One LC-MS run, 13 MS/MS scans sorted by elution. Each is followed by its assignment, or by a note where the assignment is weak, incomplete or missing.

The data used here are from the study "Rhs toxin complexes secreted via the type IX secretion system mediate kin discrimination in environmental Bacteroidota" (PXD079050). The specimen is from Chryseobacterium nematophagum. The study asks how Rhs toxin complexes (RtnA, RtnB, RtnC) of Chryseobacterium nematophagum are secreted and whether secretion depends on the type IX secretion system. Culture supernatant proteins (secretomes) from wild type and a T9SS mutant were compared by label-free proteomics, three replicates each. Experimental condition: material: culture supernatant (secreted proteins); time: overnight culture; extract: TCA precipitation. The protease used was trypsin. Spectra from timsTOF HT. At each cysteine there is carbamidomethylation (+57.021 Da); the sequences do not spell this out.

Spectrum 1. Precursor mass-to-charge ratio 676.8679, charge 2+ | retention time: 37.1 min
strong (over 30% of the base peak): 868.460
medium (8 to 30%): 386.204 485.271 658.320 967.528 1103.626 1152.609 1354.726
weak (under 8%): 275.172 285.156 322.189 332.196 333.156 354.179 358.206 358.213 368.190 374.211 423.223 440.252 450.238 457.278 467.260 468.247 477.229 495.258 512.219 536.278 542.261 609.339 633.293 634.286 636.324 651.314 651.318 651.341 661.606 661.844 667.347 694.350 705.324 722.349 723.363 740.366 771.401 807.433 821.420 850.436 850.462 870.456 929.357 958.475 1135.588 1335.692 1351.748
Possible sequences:
- SLGQVPIYYNAK (0.99)
Elemental formula: C63H97N15O18; Mass error: +5.6 ppm; Measured neutral mass: 1351.721 Da; Order not shown by the fragments: S1-L2, G3-Q4, A11-K12
Assigned peaks: [(285.16, "internal GQV"), (332.20, "y3+"), (368.19, "b4-H2O+"), (374.21, "internal PIY"), (386.20, "b4+"), (457.28, "a5+"), (467.26, "b5-H2O+"), (468.25, "b5-NH3+"), (485.27, "b5+"), (495.26, "y4+"), (512.22, "internal YYNA"), (651.31, "internal PIYYN"), (658.32, "y5+"), (722.35, "internal PIYYNA"), (771.40, "y6+"), (868.46, "y7+"), (967.53, "y8+"), (1135.59, "b10+"), (1152.61, "y10+")]

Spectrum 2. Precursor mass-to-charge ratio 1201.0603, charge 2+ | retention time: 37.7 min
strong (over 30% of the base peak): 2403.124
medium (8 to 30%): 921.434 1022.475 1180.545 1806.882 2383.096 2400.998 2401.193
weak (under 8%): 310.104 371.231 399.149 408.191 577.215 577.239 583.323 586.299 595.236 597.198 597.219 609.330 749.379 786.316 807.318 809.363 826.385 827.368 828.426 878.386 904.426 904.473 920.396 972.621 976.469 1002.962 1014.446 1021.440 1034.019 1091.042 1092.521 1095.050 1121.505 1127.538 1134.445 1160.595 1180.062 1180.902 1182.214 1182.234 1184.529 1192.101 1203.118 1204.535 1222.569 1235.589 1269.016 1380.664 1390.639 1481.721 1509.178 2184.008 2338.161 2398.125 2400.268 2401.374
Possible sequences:
- SFTDGSPDITTVSATPTTDVM[+15.9949]NK (0.90)
Elemental formula: C100H161N25O41S; Mass error: +2.4 ppm; Measured neutral mass: 2400.106 Da; Order not shown by the fragments: S1-S6, P7-D8, T11-V12, S13-A14, P16-V20, M21-K23
Assigned peaks: [(408.19, "y3+"), (577.22, "b6-H2O+"), (595.24, "b6+"), (807.32, "b8+"), (920.40, "b9+"), (921.43, "y8+"), (1021.44, "b10+"), (1022.48, "y9+"), (1180.55, "y11+"), (1380.66, "y13+"), (1481.72, "y14+"), (1806.88, "y17+")]

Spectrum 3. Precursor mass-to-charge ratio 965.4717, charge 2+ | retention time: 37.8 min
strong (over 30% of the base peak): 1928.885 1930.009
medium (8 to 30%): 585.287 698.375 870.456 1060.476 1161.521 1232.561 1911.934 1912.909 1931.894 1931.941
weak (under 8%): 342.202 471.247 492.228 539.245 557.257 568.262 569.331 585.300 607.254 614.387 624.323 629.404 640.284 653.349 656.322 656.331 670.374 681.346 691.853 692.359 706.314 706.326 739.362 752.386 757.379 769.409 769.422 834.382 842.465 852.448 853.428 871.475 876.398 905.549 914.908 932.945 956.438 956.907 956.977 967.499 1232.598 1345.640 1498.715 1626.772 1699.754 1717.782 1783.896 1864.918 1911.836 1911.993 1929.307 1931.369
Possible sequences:
- IVEENIATPEQVDDAMR (0.99)
Elemental formula: C80H132N22O31S; Mass error: +7.2 ppm; Measured neutral mass: 1928.929 Da; Order not shown by the fragments: I1-V2, D14-R17
Assigned peaks: [(342.20, "b3+"), (471.25, "b4+"), (492.23, "y4+"), (568.26, "b5-NH3+"), (585.29, "b5+"), (607.25, "y5+"), (670.37, "a6+"), (681.35, "b6-NH3+"), (698.38, "b6+"), (706.31, "y6+"), (752.39, "b7-NH3+"), (769.41, "b7+"), (834.38, "y7+"), (842.47, "a8+"), (852.45, "b8-H2O+"), (853.43, "b8-NH3+"), (870.46, "b8+"), (967.50, "b9+"), (1060.48, "y9+"), (1161.52, "y10+"), (1232.56, "y11+"), (1345.64, "y12+"), (1699.75, "y15-H2O+"), (1717.78, "y15+")]

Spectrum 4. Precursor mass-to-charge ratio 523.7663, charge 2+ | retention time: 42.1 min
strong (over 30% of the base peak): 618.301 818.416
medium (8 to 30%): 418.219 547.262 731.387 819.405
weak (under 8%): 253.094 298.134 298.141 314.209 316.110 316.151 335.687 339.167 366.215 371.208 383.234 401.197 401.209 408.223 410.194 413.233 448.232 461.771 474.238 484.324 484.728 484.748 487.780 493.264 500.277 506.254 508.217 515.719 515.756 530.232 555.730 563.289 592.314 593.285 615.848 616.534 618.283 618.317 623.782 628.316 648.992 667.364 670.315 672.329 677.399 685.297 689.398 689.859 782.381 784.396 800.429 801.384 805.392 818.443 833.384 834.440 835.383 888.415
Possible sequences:
- DISLAEWGR (0.99)
Elemental formula: C46H71N13O15; Mass error: -1.2 ppm; Measured neutral mass: 1045.518 Da; Order not shown by the fragments: D1-I2, W7-R9
Assigned peaks: [(298.14, "b3-H2O+"), (314.21, "internal ISL"), (316.15, "b3+"), (401.20, "y3-NH3+"), (418.22, "y3+"), (500.28, "b5+"), (530.23, "y4-NH3+"), (547.26, "y4+"), (618.30, "y5+"), (731.39, "y6+"), (801.38, "y7-NH3+"), (818.42, "y7+")]

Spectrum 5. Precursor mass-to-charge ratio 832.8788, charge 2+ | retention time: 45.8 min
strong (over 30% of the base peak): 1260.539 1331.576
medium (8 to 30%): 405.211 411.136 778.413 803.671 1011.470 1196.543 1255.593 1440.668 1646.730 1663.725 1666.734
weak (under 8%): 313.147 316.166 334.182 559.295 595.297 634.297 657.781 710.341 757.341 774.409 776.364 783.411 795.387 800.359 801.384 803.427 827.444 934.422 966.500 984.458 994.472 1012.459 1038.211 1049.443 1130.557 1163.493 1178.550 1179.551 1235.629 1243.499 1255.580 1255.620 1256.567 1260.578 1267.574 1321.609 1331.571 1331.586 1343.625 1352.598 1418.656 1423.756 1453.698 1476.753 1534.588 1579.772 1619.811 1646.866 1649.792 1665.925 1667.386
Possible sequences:
- FSVAPNDFQSM[+15.9949]MFK (0.55)
- FSVAPNDFQSMM[+15.9949]FK (0.35)
Localization is not certain.
Measured neutral mass: 1663.743 Da
Assigned peaks, taking the likeliest candidate: [(316.17, "b3-H2O+"), (334.18, "b3+"), (405.21, "b4+"), (657.78, "y11-NH3++"), (934.42, "y7+"), (1049.44, "y8+"), (1163.49, "y9+"), (1196.54, "y10-CH4SO+"), (1243.50, "y10-NH3+"), (1260.54, "y10+"), (1267.57, "y11-CH4SO+"), (1331.58, "y11+")]

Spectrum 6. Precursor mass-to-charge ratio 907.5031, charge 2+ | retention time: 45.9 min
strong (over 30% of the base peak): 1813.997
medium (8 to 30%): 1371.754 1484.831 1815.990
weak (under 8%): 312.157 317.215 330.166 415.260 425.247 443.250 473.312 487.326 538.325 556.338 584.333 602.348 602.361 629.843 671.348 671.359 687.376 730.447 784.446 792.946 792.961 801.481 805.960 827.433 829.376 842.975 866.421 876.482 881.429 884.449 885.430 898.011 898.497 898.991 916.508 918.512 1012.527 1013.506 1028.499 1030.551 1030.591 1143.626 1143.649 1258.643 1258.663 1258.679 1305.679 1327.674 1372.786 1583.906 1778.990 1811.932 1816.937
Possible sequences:
- ETVILDLNDAKDGLIGK (0.99)
Elemental formula: C79H136N20O28; Mass error: +4.6 ppm; Measured neutral mass: 1812.992 Da; Order not shown by the fragments: G13-L14, I15-K17
Assigned peaks: [(312.16, "b3-H2O+"), (317.22, "y3+"), (330.17, "b3+"), (425.25, "b4-H2O+"), (443.25, "b4+"), (487.33, "y5+"), (538.33, "b5-H2O+"), (556.34, "b5+"), (584.33, "y6-H2O+"), (602.35, "y6+"), (629.84, "y12++"), (671.36, "b6+"), (730.45, "y7+"), (784.45, "b7+"), (801.48, "y8+"), (842.98, "y16++"), (898.50, "b8+"), (898.99, "parent-NH3++"), (916.51, "y9+"), (1012.53, "y10-H2O+"), (1013.51, "b9+"), (1030.55, "y10+"), (1143.63, "y11+"), (1258.66, "y12+"), (1327.67, "b12+"), (1371.75, "y13+"), (1484.83, "y14+"), (1583.91, "y15+"), (1814.00, "parent+")]

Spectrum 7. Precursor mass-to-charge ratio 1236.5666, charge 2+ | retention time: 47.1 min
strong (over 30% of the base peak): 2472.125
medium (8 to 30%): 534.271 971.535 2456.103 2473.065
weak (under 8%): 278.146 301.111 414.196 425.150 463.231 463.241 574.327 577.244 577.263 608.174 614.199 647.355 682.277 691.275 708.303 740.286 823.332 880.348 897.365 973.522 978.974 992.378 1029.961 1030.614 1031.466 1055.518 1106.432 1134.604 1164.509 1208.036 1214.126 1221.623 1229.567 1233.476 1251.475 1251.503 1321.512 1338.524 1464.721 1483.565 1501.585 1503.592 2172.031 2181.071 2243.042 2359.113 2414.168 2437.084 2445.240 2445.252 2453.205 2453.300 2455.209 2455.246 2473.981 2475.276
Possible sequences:
- DNALYMDGQNESYPNIIAGQMK (0.99)
Elemental formula: C105H162N28O37S2; Mass error: +3.6 ppm; Measured neutral mass: 2471.119 Da; Order not shown by the fragments: D1-N2, N10-E11, P14-I16, G19-K22
Assigned peaks: [(301.11, "b3+"), (414.20, "b4+"), (463.23, "y4+"), (534.27, "y5+"), (577.26, "b5+"), (647.36, "y6+"), (691.28, "b6-NH3+"), (708.30, "b6+"), (823.33, "b7+"), (880.35, "b8+"), (971.54, "y9+"), (1029.96, "y18++"), (1134.60, "y10+"), (1221.62, "y11+"), (1233.48, "b11-H2O+"), (1251.50, "b11+"), (1321.51, "b12-NH3+"), (1338.52, "b12+"), (1464.72, "y13+"), (1483.57, "b13-H2O+"), (1501.59, "b13+"), (2172.03, "y19+"), (2243.04, "y20+"), (2472.13, "parent+")]

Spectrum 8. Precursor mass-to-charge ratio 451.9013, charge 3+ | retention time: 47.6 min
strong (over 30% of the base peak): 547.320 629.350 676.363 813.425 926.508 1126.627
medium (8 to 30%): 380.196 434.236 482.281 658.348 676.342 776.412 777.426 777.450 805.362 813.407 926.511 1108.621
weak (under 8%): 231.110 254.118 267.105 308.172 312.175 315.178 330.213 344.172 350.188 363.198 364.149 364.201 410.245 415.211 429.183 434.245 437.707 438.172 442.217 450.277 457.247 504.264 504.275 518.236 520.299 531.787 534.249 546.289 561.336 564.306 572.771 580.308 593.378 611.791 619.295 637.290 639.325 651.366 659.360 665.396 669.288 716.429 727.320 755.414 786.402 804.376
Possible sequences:
- ITDFTFFGLHR (0.90)
Elemental formula: C65H92N16O16; Mass error: -4.2 ppm; Measured neutral mass: 1352.682 Da; Order not shown by the fragments: I1-T5, G8-L9, H10-R11
Assigned peaks: [(312.18, "y2+"), (315.18, "y5++"), (380.20, "y6-NH3++"), (482.28, "y4+"), (611.79, "y10-H2O++"), (629.35, "y5+"), (776.41, "y6+")]

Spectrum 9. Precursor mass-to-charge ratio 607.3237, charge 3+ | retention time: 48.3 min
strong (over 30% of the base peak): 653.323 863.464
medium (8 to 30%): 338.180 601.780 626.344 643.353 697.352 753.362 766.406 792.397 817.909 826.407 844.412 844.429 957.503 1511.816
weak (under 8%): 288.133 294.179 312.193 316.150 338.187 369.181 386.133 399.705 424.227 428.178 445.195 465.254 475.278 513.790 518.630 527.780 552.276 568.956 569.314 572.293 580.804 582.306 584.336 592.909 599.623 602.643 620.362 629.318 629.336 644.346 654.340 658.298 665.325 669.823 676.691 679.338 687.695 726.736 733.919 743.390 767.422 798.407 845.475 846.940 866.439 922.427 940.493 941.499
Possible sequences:
- EAKPGVDFLPLTVDYR (0.90)
Elemental formula: C84H130N20O25; Mass error: -1.3 ppm; Measured neutral mass: 1818.949 Da; Order not shown by the fragments: E1-D7, V13-D14, Y15-R16
Assigned peaks: [(294.18, "internal PLT-H2O"), (312.19, "internal PLT"), (316.15, "internal TVD"), (338.18, "y2+"), (527.78, "b10++"), (552.28, "y4+"), (653.32, "y5+"), (679.34, "b7-H2O+"), (697.35, "b7+"), (766.41, "y6+"), (826.41, "b8-H2O+"), (844.41, "b8+"), (863.46, "y7+"), (957.50, "b9+")]

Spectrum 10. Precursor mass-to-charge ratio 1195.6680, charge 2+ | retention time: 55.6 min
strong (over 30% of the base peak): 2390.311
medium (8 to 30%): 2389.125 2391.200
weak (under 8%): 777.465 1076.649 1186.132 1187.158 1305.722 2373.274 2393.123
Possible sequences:
- LGLITNSWTVNDVTVFNQLKK (0.60)
- anything else (0.40)
Measured neutral mass: 2389.321 Da
Assigned peaks: [(777.47, "y6+"), (1076.65, "y9+"), (1187.16, "parent-NH3++"), (1305.72, "y11+"), (2390.31, "parent+")]

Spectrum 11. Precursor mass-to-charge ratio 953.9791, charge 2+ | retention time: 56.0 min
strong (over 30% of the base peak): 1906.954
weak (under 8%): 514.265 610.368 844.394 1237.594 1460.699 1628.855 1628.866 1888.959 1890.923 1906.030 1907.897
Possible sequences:
- YDNRPSLFMLGVGYKF (0.60)
- anything else (0.40)
Measured neutral mass: 1905.944 Da
Assigned peaks: [(514.27, "y4+"), (1237.59, "b10+"), (1628.87, "y14+"), (1906.95, "parent+")]

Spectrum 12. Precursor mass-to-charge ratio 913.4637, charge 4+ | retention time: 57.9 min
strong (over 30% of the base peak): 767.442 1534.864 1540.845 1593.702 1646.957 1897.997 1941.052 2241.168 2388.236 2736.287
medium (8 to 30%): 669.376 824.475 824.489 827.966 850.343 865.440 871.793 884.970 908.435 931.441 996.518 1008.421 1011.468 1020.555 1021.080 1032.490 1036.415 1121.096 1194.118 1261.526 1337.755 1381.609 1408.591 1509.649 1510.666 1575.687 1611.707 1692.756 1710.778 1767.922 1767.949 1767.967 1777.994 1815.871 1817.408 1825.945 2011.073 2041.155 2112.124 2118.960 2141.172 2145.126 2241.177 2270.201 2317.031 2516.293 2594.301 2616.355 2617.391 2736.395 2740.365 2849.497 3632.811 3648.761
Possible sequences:
- FGQHLNAYTSFDETVYMLPVPLDKPGNLDAGLK (0.90)
Elemental formula: C167H252N40O50S; Mass error: +3.6 ppm; Measured neutral mass: 3649.826 Da; Order not shown by the fragments: F1-Y8, S10-D12, P19-V20, P21-K33
Assigned peaks: [(669.38, "y13++"), (767.44, "y15++"), (931.44, "b8+"), (1020.56, "y19++"), (1032.49, "b9+"), (1337.76, "y13+"), (1381.61, "b12+"), (1510.67, "b13+"), (1593.70, "b14-H2O+"), (1611.71, "b14+"), (1646.96, "y16+"), (1692.76, "b15-H2O+"), (1710.78, "b15+"), (1777.99, "y17+"), (1941.05, "y18+"), (2141.17, "y20+"), (2270.20, "y21+")]

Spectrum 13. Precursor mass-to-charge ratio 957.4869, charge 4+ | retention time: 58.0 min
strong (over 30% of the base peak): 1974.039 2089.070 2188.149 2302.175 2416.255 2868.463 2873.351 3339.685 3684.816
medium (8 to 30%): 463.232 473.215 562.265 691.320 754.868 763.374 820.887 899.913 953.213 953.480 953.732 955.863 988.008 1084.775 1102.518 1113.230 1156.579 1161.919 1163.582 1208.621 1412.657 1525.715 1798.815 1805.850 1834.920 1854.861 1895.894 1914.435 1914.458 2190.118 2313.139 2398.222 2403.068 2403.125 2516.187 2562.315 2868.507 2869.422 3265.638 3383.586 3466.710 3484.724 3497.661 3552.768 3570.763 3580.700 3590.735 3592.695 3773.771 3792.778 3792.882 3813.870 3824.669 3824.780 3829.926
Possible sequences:
- AANSFAEDKPAYFLNVDPFYYIQTDKGFIKEPK (0.90)
Elemental formula: C181H260N40O52; Mass error: +6.6 ppm; Measured neutral mass: 3825.918 Da; Order not shown by the fragments: F5-A6, E7-A11, P18-K33
Assigned peaks: [(473.22, "b5-H2O+"), (562.27, "b6+"), (754.87, "b14-NH3++"), (763.37, "b14++"), (953.21, "parent-NH3++++"), (1102.52, "b11+"), (1161.92, "y29+++"), (1412.66, "b13+"), (1525.72, "b14+"), (1974.04, "y16+"), (2089.07, "y17+"), (2188.15, "y18+"), (2302.18, "y19+"), (2398.22, "y20-NH3+"), (2562.32, "y21+"), (3265.64, "y27+"), (3466.71, "y29-NH3+"), (3552.77, "y30-H2O+"), (3570.76, "y30+"), (3684.82, "y31+")]